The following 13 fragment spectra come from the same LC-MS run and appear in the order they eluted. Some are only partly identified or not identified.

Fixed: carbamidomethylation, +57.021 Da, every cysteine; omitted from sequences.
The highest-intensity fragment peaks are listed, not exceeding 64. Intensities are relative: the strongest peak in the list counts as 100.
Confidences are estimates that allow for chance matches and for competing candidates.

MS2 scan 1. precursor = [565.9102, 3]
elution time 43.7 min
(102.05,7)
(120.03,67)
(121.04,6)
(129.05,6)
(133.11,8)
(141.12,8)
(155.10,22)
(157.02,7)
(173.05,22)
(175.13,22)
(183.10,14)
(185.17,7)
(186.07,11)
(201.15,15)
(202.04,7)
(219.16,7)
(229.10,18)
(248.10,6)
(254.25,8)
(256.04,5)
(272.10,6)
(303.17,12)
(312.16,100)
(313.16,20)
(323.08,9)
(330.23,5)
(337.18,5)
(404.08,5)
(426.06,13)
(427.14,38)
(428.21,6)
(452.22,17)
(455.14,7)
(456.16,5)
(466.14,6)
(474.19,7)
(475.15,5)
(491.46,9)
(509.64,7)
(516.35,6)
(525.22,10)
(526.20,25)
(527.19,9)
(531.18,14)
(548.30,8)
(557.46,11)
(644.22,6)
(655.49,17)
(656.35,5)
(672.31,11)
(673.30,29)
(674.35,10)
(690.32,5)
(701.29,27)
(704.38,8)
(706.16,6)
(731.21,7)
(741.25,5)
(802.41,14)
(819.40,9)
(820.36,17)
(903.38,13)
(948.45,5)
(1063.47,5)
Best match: EAANSCDQFFVN[+0.9840]HR
Probability: 0.95
Peak identities: a1 (102.05), immonium F (120.03), a2 (173.05), y1 (175.13), b2-H2O (183.10), b2 (201.15), b3 (272.10), y2 (312.16), y5^2 (337.18), y3 (427.14), y3 13C (428.21), b5-H2O (455.14), y4 (526.20), y4 13C (527.19), y5 (673.30), y5 13C (674.35), b7-NH3 (731.21), y6-H2O (802.41), y6 (820.36), y7 (948.45), y8 (1063.47)

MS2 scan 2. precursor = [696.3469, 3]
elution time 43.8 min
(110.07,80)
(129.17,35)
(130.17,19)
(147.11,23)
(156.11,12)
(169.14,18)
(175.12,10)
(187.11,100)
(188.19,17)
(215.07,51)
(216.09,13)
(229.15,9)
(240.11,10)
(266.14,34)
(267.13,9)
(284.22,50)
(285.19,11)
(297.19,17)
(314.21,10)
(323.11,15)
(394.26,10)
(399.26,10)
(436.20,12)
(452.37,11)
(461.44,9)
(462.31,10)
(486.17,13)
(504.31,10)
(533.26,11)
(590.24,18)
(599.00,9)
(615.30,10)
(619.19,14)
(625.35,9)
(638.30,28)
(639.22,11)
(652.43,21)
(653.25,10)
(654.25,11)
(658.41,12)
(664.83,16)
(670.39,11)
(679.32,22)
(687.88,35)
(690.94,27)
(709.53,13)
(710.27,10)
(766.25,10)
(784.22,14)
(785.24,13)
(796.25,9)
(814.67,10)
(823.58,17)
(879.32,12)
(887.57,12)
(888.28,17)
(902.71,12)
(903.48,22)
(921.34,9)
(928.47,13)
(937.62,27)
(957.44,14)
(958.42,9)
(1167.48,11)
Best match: DVVEDNRQPLHNALSN[+0.9840]HK
Probability: 0.99
Peak identities: immonium H (110.07), y1-H2O (129.17), y1 (147.11), a2 (187.11), b2 (215.07), y2-H2O (266.14), y2 (284.22), b3 (314.21), y3 (399.26), y8^2 (461.44), y4 (486.17), b6-H2O (654.25), y6 (670.39), b12^2 (709.53), y7 (784.22), y15^2 (887.57), b16^2 (902.71), y8-H2O (903.48), y8 (921.34)

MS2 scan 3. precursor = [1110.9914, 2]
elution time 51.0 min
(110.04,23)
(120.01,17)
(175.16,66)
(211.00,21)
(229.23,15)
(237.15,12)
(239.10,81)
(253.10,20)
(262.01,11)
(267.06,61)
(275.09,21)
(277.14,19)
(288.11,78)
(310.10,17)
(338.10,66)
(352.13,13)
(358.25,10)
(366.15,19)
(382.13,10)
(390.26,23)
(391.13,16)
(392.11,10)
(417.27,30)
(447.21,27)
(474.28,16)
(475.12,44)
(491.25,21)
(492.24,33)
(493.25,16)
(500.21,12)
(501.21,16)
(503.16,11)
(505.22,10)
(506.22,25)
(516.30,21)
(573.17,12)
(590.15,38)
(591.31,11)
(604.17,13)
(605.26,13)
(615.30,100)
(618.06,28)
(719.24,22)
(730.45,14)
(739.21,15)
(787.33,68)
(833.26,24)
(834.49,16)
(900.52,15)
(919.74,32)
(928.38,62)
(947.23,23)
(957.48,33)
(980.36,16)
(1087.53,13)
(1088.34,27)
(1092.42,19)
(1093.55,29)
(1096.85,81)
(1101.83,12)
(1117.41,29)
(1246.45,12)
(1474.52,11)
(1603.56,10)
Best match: no peptide assigned

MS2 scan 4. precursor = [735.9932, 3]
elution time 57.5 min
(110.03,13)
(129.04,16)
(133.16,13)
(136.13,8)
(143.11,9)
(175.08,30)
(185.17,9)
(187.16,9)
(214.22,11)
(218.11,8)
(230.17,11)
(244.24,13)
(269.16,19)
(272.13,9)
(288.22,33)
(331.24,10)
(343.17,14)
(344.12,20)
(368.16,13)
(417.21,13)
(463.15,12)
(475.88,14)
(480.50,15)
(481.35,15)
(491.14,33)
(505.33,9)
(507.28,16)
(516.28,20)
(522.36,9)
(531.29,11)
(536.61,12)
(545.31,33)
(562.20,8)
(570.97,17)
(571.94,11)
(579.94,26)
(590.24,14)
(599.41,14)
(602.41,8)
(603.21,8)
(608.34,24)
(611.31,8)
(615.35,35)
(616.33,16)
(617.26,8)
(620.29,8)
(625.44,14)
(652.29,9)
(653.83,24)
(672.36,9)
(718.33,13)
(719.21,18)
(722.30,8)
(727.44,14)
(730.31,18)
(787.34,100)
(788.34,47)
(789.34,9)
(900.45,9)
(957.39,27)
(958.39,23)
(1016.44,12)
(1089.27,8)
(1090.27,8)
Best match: MHVHDENN[-17.0265]ECGIGDVVEIR
Probability: 0.55
Alternative assignments: MHVHDEN[-17.0265]NECGIGDVVEIR - 0.20
Localization is not certain.
Peak identities (best match): immonium H (110.03), y1 (175.08), b2 (269.16), y2 (288.22), b3 (368.16), y3 (417.21), b4 (505.33), y4 (516.28), b9^2 (545.31), y5 (615.35), y5 13C (616.33), b5 (620.29), b10^2 (625.44), b11^2 (653.83), y12^2 (672.36), y7 (787.34), y7 13C (788.34), y8 (900.45), y9 (957.39), b18^2 (1016.44), b9 (1089.27)

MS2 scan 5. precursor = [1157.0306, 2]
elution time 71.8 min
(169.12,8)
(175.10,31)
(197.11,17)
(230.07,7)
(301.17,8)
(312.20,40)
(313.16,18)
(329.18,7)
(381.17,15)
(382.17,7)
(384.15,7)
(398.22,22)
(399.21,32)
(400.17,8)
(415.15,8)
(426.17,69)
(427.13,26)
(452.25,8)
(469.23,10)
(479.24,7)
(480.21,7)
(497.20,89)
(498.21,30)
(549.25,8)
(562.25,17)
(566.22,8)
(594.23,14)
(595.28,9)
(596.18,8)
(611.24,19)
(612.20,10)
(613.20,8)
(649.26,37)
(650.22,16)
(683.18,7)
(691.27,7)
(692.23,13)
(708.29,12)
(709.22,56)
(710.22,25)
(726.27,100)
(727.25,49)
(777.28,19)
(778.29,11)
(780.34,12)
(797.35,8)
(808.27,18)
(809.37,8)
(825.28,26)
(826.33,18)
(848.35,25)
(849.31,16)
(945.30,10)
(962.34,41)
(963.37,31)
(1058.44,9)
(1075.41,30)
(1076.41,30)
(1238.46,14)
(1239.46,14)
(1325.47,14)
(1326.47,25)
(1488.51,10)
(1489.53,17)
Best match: [+26.0157]-LGDNANDVYSYLNAQSYSHR
Probability: 0.85
Peak identities: a2 (169.12), y1 (175.10), b2 (197.11), y2 or b3 (312.20), y3-H2O (381.17), a4 (398.22), y3 (399.21), y3 13C (400.17), b4 (426.17), b4 13C (427.13), a5 (469.23), b5-H2O (479.24), b5 (497.20), b5 13C (498.21), y4 (562.25), b6-NH3 (594.23), b6 (611.24), b6 13C (612.20), y5 (649.26), y5 13C (650.22), b7-H2O (708.29), b7-NH3 (709.22), b7-NH3 13C (710.22), b7 (726.27), b7 13C (727.25), y6 (777.28), y6 13C (778.29), a8 (797.35), b8-NH3 (808.27), b8-NH3 13C (809.37), b8 (825.28), b8 13C (826.33), y7 (848.35), y7 13C (849.31), y8-NH3 (945.30), y8 (962.34), y8 13C (963.37), b10-NH3 or y9-NH3 (1058.44), b10 or y9 (1075.41), b11 or y10 (1238.46), y11 (1325.47), y12 (1488.51)

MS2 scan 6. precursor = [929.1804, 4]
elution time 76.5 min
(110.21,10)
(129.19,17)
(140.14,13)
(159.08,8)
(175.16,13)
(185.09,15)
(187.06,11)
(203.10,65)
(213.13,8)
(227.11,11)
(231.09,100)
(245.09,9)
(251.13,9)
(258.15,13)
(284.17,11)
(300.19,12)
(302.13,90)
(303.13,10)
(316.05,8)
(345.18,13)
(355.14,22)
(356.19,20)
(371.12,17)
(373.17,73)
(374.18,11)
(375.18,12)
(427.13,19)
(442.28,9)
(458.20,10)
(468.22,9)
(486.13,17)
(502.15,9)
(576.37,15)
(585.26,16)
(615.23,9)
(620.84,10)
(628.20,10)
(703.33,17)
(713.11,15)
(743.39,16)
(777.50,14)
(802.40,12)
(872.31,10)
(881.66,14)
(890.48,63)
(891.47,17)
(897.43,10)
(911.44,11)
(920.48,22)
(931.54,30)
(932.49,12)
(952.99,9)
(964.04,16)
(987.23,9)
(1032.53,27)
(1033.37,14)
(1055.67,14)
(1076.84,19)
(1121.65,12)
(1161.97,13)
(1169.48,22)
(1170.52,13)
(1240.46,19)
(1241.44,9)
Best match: TEAAIDAADEKIEN[+0.9840]GEEM[+15.9949]PEEAIAHTEVAQESIR
Probability: 0.80
Peak identities: immonium H (110.21), y1 (175.16), a2 (203.10), b2-H2O (213.13), b2 (231.09), b3-H2O (284.17), b3 (302.13), a4 (345.18), b4-H2O (355.14), b4 (373.17), b4 13C (374.18), y3 (375.18), b5-H2O (468.22), y10^2 (585.26), y11^2 (620.84), y6 (703.33), y13^2 (713.11), b8 (743.39), y14^2 (777.50), y7 (802.40), y16^2 (890.48), y8 (931.54), y8 13C (932.49), y17^2 (964.04), y9 (1032.53), y9 13C (1033.37), y20^2 (1121.65), y10 (1169.48), y10 13C (1170.52)

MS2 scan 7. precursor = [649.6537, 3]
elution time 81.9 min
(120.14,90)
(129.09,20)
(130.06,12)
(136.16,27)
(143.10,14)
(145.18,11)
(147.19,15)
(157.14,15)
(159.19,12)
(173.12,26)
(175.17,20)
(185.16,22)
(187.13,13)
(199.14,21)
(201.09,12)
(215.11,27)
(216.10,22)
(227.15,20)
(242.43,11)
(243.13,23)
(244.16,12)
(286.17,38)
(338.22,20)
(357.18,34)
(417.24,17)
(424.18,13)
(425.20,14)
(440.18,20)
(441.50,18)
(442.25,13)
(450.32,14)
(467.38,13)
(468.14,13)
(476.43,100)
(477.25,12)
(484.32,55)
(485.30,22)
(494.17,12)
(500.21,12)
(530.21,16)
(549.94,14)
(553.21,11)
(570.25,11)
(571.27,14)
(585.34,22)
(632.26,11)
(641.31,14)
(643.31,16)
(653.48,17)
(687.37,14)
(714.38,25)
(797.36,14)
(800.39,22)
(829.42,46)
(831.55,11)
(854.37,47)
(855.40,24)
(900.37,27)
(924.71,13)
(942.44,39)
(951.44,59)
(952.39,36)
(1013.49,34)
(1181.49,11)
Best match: ELLSQYDFPGD[-18.0106]DTPIVR
Probability: 0.45
Alternative assignments: ELLSQYDFPGDD[-18.0106]TPIVR - 0.45
Localization is not certain.
Peak identities (best match): immonium F (120.14), immonium Y (136.16), y1 (175.17), a2 (215.11), b2 (243.13), b5^2 (286.17), b3-H2O (338.22), b4-H2O or b7^2 (425.20), y9^2 (476.43), y4 (484.32), y4 13C (485.30), y10^2 (549.94), b5 (571.27), y5 (585.34), y7 (797.36), y8 (854.37), y8 13C (855.40), y9 (951.44), y9 13C (952.39)

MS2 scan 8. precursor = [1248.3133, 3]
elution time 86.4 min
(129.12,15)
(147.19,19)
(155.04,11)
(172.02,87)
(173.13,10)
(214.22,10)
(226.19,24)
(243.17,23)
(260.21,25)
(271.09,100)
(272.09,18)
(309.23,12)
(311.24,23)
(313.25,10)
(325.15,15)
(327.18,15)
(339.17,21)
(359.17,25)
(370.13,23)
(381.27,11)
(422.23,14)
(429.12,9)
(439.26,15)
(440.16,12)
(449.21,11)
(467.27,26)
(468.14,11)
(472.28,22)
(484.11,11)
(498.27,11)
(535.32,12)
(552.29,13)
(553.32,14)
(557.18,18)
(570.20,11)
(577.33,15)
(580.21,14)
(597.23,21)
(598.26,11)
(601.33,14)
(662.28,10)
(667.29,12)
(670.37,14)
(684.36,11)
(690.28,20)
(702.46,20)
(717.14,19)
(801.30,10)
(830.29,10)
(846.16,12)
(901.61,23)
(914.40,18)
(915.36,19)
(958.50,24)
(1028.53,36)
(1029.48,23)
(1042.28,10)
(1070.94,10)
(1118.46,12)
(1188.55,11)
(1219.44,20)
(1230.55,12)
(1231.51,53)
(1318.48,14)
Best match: GNVVNLSLGFSHPVDHQLPAGITAECPTQTEIVLK with an M+1 precursor
Probability: 0.70
Alternative assignments: GNVVNLSLGFSHPVDHQ[+0.9840]LPAGITAECPTQTEIVLK - 0.10; GNVVN[+0.9840]LSLGFSHPVDHQLPAGITAECPTQTEIVLK - 0.05
Peak identities (best match): y1 (147.19), b2-NH3 (155.04), b2 (172.02), y2 (260.21), b3 (271.09), y3 (359.17), b4 (370.13), y4 (472.28), b5 (484.11), b6-NH3 (580.21), b6 (597.23), y5 (601.33), b7-NH3 (667.29), b7 or y6-H2O (684.36), y6 (702.46), b17^2 (901.61), y9 (1028.53), y9 13C (1029.48), b20^2 (1042.28), y10 (1188.55)

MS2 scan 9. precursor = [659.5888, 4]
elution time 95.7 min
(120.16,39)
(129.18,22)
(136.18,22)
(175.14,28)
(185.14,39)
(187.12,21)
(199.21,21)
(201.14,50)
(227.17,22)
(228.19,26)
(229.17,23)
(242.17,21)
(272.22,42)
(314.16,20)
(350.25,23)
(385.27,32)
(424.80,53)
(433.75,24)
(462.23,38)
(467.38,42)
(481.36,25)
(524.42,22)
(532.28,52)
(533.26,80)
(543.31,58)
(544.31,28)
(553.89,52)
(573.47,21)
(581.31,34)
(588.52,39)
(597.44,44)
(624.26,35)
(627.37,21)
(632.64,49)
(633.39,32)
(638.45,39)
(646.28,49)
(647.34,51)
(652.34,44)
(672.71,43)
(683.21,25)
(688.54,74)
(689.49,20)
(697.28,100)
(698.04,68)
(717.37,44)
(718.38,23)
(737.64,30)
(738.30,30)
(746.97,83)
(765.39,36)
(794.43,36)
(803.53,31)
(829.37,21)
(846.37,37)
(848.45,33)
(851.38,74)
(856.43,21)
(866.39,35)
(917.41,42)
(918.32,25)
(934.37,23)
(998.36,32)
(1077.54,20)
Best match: Q[+0.9840]ALNNGHTVEQAEVLLAEALANNSK
Probability: 0.95
Peak identities: y1-H2O (129.18), b2 (201.14), b3 (314.16), y4 (462.23), y5 (533.26), b11^2 (597.44), b12^2 (632.64), y6 (646.28), b13^2 (697.28), y7 (717.37), y7 13C (718.38), b14-NH3^2 or b14-H2O^2 (738.30), b14^2 (746.97), b15^2 (803.53), y8-NH3 (829.37), y8 (846.37), y9 (917.41), y9 13C (918.32)

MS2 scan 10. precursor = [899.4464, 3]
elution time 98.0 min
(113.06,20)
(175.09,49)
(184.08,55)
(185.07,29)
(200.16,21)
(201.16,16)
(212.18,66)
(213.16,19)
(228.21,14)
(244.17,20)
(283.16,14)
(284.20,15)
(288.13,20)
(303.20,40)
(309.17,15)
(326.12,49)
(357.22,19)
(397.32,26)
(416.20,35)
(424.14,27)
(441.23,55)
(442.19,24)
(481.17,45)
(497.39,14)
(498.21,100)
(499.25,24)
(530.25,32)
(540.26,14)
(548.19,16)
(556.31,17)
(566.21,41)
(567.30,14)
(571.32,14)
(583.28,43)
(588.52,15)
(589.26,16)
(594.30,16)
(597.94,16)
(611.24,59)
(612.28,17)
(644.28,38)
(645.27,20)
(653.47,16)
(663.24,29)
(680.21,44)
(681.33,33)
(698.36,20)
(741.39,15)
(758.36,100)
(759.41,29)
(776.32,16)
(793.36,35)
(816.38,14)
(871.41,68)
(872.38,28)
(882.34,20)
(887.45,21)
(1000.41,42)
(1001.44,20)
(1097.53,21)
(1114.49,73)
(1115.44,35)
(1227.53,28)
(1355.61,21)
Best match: [+26.0157]-NANDGISIAQTTEGALNEINNNLQR
Probability: 0.85
Peak identities: a1 (113.06), y1 (175.09), a2 (184.08), b2 (212.18), y2 (303.20), b3-NH3 (309.17), b3 (326.12), y3 (416.20), b4-NH3 (424.14), b4 (441.23), b5-NH3 (481.17), b5 (498.21), b5 13C (499.25), y4 (530.25), b11^2 (556.31), a6 (583.28), b6-NH3 (594.30), b12-H2O^2 (597.94), b6 (611.24), b6 13C (612.28), y5 (644.28), y5 13C (645.27), b7 (698.36), y6-NH3 (741.39), y6 (758.36), y6 13C (759.41), y14^2 or b8-H2O (793.36), y7 (871.41), y7 13C (872.38), b9 (882.34), y8 (1000.41), y8 13C (1001.44), y9-NH3 (1097.53), y9 (1114.49), y9 13C (1115.44), y10 (1227.53), y12 (1355.61)

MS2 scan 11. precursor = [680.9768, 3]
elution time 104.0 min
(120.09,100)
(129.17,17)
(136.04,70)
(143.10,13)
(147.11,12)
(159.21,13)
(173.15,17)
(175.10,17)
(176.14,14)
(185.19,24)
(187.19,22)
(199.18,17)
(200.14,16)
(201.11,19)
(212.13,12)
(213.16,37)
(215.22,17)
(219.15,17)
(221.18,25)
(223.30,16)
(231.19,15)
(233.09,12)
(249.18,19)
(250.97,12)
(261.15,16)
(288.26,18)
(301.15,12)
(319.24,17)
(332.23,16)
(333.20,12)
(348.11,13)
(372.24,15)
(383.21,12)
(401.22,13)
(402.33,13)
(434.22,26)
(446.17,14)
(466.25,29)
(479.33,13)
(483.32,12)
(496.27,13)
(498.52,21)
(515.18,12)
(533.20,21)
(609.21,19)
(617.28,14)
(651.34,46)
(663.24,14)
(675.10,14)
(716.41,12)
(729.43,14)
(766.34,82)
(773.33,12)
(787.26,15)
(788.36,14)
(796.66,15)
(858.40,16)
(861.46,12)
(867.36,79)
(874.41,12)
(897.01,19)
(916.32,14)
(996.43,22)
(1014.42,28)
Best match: YSMNISMSLFTN[+0.9840]GQFSGR
Probability: 0.99
Peak identities: immonium F (120.09), immonium Y (136.04), y1 (175.10), b2-H2O (233.09), y3-H2O (301.15), y3 (319.24), y8^2 (434.22), y4 (466.25), b4 (496.27), b5 (609.21), y6 (651.34), precursor-H2O^3 (675.10), y7 (766.34), y14^2 (773.33), y8 (867.36), y9 (1014.42)

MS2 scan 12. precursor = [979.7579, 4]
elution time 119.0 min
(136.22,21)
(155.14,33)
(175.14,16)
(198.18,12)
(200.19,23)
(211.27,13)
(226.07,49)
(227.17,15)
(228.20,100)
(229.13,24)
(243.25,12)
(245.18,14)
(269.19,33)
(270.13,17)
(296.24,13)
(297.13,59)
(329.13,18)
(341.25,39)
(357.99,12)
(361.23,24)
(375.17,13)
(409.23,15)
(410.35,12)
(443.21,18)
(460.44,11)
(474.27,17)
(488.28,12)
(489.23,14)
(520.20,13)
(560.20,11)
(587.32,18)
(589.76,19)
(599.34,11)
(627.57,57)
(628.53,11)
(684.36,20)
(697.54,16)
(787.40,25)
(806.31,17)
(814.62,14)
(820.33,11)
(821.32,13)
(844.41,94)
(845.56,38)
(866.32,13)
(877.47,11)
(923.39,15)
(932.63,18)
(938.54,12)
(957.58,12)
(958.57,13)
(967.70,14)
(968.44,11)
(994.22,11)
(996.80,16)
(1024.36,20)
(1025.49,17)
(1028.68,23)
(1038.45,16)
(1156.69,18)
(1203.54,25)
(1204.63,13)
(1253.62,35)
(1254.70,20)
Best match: LNLFQLSAHPGIVQEGYDETDEIAPGAALGSLLLSVR with a sodium ion in place of a proton (+21.982 Da) (unlocalised)
Probability: 0.40
Peak identities: immonium Y (136.22), y1 (175.14), a2 (200.19), b2 (228.20), b3 (341.25), y3 (361.23), y4 (474.27), b4 (488.28), y5 (587.32), b11^2 (589.76), b5-NH3 (599.34), y13^2 (627.57), y7 (787.40), y8 (844.41), y8 13C (845.56), y9 (957.58), y19^2 (967.70), y10 (1028.68), y12 (1156.69), y13 (1253.62), y13 13C (1254.70)

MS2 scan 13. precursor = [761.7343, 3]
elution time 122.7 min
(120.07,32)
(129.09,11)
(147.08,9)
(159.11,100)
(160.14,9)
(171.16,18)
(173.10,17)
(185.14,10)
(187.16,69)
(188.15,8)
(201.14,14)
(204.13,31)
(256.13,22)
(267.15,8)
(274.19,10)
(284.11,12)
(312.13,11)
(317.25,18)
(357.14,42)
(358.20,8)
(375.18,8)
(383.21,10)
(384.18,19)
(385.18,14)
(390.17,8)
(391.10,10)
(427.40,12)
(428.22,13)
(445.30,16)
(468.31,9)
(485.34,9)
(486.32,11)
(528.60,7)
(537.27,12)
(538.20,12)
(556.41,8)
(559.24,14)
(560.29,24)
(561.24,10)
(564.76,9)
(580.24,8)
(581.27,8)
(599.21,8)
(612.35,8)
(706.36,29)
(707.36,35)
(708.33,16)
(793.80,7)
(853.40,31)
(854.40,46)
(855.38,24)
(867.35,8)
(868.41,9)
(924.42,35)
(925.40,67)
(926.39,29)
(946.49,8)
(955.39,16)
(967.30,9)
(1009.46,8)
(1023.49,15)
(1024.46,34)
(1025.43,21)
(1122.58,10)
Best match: SVSTPSAQTLSSLVAFFN[+0.9840]QLGK
Probability: 0.80
Alternative assignments: SVSTPSAQ[+0.9840]TLSSLVAFFNQLGK - 0.10
Localization is not certain.
Peak identities (best match): immonium F (120.07), y1-H2O (129.09), y1 (147.08), a2 (159.11), b2 (187.16), y2 (204.13), b3-H2O (256.13), b3 (274.19), y3 (317.25), b4-H2O (357.14), b4-H2O 13C (358.20), b4 (375.18), y4-NH3 or y7^2 (428.22), y4 (445.30), b6 (559.24), y5 (560.29), y5 13C (561.24), b12-H2O^2 (564.76), b7-H2O (612.35), b15-H2O^2 (706.36), y6 (707.36), y6 13C (708.33), b17-H2O^2 (853.40), y7 (854.40), y7 13C (855.38), y8 (925.40), y8 13C (926.39), y18^2 or b10-NH3 (955.39), y9 (1024.46), y9 13C (1025.43)

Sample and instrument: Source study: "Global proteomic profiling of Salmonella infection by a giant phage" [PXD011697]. The origin of the sample is Salmonella phage SPN3US. Sample details: material: cells; medium: M9CA medium with glucose. The sample was digested using trypsin. Source instrument: Orbitrap Fusion Lumos. Fragments were measured at unit resolution, so match them within 0.5 m/z.